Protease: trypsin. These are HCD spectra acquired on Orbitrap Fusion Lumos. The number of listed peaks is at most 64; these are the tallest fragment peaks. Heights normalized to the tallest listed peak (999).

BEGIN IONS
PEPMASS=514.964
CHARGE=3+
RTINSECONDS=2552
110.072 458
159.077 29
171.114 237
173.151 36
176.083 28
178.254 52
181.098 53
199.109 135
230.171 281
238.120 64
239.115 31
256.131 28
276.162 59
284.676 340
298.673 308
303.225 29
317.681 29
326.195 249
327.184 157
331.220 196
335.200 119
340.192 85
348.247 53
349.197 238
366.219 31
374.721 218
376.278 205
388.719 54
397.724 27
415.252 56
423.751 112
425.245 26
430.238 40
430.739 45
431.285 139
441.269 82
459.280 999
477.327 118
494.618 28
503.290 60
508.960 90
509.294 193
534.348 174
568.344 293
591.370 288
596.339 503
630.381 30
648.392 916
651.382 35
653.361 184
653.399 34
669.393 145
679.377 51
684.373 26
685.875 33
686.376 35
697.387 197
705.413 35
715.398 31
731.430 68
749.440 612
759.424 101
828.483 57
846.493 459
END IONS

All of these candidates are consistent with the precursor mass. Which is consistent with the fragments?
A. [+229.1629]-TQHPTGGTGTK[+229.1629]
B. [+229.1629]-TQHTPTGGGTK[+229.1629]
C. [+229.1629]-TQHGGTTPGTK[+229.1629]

B
Matched b and y ions stand at 9 for A, 15 for B and 9 for C.

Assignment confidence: confident
Peak annotations: 376.28 (y1), 477.33 (y2), 534.35 (y3), 591.37 (y4), 648.39 (y5), 749.44 (y6), 846.49 (y7), 423.75 (y7^2), 331.22 (b1), 459.28 (b2), 596.34 (b3), 298.67 (b3^2), 697.39 (b4), 349.20 (b4^2), 397.72 (b5^2), 630.38 (y5-H2O), 731.43 (y6-H2O), 366.22 (y6-H2O^2), 828.48 (y7-H2O), 441.27 (b2-H2O), 679.38 (b4-H2O), 340.19 (b4-H2O^2), 388.72 (b5-H2O^2), 303.23 (a1), 431.29 (a2), 568.34 (a3), 669.39 (a4), 508.96 (precursor-H2O^3), 159.08 (TG internal), 171.11 (TP-CO internal), 181.10 (TP-H2O internal), 199.11 (TP internal), 238.12 (PTG-H2O internal), 239.12 (HT internal), 256.13 (PTG internal), 110.07 (immonium H), 230.17 (cleaved tag)